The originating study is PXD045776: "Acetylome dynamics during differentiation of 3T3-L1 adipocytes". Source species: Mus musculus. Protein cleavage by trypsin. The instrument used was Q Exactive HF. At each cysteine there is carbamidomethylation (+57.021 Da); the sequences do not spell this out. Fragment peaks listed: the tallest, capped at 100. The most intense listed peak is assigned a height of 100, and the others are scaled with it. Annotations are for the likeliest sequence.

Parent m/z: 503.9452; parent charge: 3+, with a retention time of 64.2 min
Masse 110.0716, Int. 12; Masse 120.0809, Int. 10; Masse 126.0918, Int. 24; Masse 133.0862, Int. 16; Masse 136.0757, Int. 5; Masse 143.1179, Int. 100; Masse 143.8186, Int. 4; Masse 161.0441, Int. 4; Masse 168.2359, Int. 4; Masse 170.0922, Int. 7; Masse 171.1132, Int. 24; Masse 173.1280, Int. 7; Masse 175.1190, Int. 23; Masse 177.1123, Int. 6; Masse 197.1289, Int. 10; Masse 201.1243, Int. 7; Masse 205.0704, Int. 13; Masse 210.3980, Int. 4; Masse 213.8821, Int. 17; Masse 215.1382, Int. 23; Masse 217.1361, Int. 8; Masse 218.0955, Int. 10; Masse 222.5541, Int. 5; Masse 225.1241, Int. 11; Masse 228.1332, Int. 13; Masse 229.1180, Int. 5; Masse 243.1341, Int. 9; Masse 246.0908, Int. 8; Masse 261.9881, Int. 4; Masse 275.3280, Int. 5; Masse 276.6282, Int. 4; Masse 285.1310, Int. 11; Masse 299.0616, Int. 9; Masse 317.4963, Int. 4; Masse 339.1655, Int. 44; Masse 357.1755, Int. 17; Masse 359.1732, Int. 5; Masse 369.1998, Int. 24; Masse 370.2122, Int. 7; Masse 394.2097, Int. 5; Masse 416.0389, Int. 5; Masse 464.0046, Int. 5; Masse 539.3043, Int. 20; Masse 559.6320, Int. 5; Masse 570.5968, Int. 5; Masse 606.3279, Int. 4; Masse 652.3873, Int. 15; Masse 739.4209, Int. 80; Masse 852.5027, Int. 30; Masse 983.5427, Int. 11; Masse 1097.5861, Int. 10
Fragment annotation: 110.0716 (Imm-H) | 126.0918 (Imm-K(ac)-NH3) | 143.1179 (a2) | 171.1132 (b2) | 173.1280 (int. IS-CO) | 175.1190 (y1) | 201.1243 (int. IS) | 215.1382 (int. EL-CO) | 218.0955 (int. NM-CO) | 225.1241 (int. EL-H2O) | 228.1332 (int. LN) | 229.1180 (int. VE) | 243.1341 (int. EL) | 246.0908 (int. NM) | 339.1655 (int. ELN-H2O) | 357.1755 (int. ELN) | 359.1732 (int. LNM) | 369.1998 (y3) | 370.2122 (y6++) | 539.3043 (y4) | 652.3873 (y5) | 739.4209 (y6) | 852.5027 (y7) | 983.5427 (y8) | 1097.5861 (y9)
Leading candidate: AVELNMISLK(+42.01)GHR
Confidence in the match: 99%
Modified residues: acetylation on K10
Chemical formula: C65H112N20O19S
Calculated mass: 1508.8133 Da
Intensity explained: 75%
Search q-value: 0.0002
From protein: Phosphoserine aminotransferase (Psat1, Q99K85)
Observed mass: 1508.814 Da
Order taken from the database: A1-V2, E3-L4, G11-H12